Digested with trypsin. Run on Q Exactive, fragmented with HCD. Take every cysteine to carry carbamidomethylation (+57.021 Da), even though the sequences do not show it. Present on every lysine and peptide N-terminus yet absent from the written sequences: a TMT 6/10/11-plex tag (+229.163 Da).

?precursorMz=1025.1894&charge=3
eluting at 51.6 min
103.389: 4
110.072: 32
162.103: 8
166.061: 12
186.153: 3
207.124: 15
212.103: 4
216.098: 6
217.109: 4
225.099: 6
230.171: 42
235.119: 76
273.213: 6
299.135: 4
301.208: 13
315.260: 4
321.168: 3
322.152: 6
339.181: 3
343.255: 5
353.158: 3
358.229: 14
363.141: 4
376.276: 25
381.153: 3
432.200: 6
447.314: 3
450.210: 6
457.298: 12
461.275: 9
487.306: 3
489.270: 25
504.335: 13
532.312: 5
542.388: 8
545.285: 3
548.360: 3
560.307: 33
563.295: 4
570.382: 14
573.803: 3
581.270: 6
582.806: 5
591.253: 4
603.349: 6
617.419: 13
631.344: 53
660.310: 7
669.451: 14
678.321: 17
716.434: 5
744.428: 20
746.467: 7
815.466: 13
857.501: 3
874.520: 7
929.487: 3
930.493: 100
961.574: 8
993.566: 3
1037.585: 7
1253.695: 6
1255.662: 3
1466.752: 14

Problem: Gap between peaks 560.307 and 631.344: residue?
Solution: The two peaks differ by 71.037; this matches alanine (A), residue mass 71.037.

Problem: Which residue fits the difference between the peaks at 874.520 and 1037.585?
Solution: Difference 163.065, in line with tyrosine (Y) (residue mass 163.063).

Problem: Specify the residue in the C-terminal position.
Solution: The residue is lysine (K).

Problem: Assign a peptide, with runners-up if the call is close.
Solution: {"AGMAAIADPHSQLDPNSMYQELQK": "very strong, 99%"}

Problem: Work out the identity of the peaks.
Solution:
m/z 930.493: b8
m/z 235.119: PH internal
m/z 631.344: b5
m/z 230.171: cleaved tag
m/z 560.307: b4
m/z 110.072: imm. H
m/z 489.270: b3
m/z 376.276: y1
m/z 744.428: b6
m/z 678.321: PHSQLD internal
m/z 207.124: PH-CO internal
m/z 1466.752: y10
m/z 358.229: b2
m/z 617.419: y3
m/z 815.466: b7
m/z 301.208: b1
m/z 504.335: y2
m/z 461.275: a3
m/z 746.467: y4
m/z 874.520: y5
m/z 1037.585: y6
m/z 322.152: PHS internal
m/z 450.210: PHSQ internal
m/z 225.099: HS internal
m/z 216.098: SQ internal
m/z 273.213: a1
m/z 603.349: a5
m/z 532.312: a4
m/z 716.434: a6
m/z 582.806: b10++
m/z 212.103: PN internal
m/z 563.295: PHSQL internal
m/z 299.135: PNS internal
m/z 487.306: y2-NH3
m/z 1255.662: y8
m/z 857.501: y5-NH3
m/z 353.158: HSQ internal
m/z 573.803: b10-H2O++